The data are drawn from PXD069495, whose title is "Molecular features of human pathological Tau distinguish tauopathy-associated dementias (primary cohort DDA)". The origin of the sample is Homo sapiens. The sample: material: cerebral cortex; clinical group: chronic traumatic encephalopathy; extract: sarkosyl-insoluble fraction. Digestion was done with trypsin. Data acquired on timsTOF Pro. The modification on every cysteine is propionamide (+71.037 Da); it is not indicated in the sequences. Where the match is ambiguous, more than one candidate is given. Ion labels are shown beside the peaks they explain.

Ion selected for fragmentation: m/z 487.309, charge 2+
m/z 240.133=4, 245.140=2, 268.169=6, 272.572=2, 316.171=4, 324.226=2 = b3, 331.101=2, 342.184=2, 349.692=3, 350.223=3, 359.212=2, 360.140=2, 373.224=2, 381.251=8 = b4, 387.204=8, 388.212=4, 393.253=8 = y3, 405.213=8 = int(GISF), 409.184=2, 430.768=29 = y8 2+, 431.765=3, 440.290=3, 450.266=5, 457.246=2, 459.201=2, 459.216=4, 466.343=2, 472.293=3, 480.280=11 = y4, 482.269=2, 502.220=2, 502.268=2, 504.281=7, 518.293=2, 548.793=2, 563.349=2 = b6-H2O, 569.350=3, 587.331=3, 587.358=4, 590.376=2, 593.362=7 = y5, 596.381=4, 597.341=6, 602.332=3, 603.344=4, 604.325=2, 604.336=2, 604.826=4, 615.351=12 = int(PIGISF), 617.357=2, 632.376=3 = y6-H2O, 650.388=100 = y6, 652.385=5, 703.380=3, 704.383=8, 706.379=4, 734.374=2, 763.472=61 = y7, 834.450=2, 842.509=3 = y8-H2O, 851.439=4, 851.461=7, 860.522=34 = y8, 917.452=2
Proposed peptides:
* LPIGISFVK: 0.99
Chemical formula: C48H80N10O11 | Calculated mass: 972.6008 Da | Matched intensity: 63% | Cleavages seen: 6 of 8 | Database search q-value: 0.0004 | Protein match: WD repeat-containing protein 17 (WDR17, Q8IZU2) | Location: 1112-1120 | Taxon: Homo sapiens | Precursor neutral mass: 972.603 Da | Termini: one end was not made by the enzyme | Residues whose order the peaks leave open: F7-K9